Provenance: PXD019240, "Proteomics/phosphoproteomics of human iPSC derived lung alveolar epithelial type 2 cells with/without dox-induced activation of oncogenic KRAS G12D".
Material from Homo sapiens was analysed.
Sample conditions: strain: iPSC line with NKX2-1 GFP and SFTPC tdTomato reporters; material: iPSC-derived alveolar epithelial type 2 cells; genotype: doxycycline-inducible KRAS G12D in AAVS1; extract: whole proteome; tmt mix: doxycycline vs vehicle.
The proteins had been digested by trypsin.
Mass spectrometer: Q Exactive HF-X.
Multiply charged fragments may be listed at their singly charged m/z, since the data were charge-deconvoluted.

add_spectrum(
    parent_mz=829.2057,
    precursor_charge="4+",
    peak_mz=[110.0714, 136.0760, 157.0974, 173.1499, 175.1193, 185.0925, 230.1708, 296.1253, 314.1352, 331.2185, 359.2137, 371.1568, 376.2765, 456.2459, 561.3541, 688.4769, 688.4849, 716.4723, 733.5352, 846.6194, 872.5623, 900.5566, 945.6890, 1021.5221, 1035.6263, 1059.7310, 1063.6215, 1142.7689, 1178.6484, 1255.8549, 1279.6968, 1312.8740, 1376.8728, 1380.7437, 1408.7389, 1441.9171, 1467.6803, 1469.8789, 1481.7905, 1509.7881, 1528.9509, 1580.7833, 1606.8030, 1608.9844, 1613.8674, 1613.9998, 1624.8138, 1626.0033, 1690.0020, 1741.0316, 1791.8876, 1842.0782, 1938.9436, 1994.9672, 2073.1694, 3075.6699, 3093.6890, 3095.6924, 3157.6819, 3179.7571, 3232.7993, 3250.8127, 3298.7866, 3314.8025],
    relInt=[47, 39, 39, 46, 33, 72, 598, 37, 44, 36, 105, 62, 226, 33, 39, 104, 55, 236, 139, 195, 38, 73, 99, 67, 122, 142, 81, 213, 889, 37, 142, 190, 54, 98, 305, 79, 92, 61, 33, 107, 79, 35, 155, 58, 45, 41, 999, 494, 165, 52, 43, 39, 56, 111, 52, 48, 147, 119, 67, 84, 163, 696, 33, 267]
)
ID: [TMT6plex]-EK[TMT6plex]PSYDTETDPSEGLM[Oxidation]NVLK[TMT6plex]K[TMT6plex]
P(correct): 0.99
Other contenders: none
Modified residues: a TMT 6/10/11-plex tag on the N-terminus, a TMT 6/10/11-plex tag on K2, oxidation on M16, a TMT 6/10/11-plex tag on K20 and a TMT 6/10/11-plex tag on K21 | Error: +0.1 ppm | Backbone bonds with an ion: 16 of 20 | Protein match: Calcyclin-binding protein (CACYBP, Q9HB71) | Taxon: Homo sapiens | Order taken from the database: P3-S4, P11-E13, L15-M16
Matched peaks: 136.0760 imm Y | 157.0974 int PS-CO | 185.0925 int PS | 230.1708 whole tag | 296.1253 int TDP-H2O | 314.1352 int TDP | 331.2185 a1 | 359.2137 b1 | 371.1568 int PSEG | 376.2765 y1 | 688.4769 a2 | 716.4723 b2 | 733.5352 y2 | 846.6194 y3 | 872.5623 a4 | 900.5566 b4 | 945.6890 y4 | 1035.6263 a5 | 1059.7310 y5 | 1063.6215 b5 | 1142.7689 y6-CH4SO | 1178.6484 b6 | 1255.8549 y7-CH4SO | 1279.6968 b7 | 1312.8740 y8-CH4SO | 1376.8728 y8 | 1380.7437 a8 | 1408.7389 b8 | 1441.9171 y9-CH4SO | 1481.7905 a9 | 1509.7881 b9 | 1528.9509 y10-CH4SO | 1606.8030 b10-H2O | 1624.8138 b10 | 1626.0033 y11-CH4SO | 1690.0020 y11 | 1741.0316 y12-CH4SO | 1791.8876 b12-NH3 | 1842.0782 y13-CH4SO | 1994.9672 b14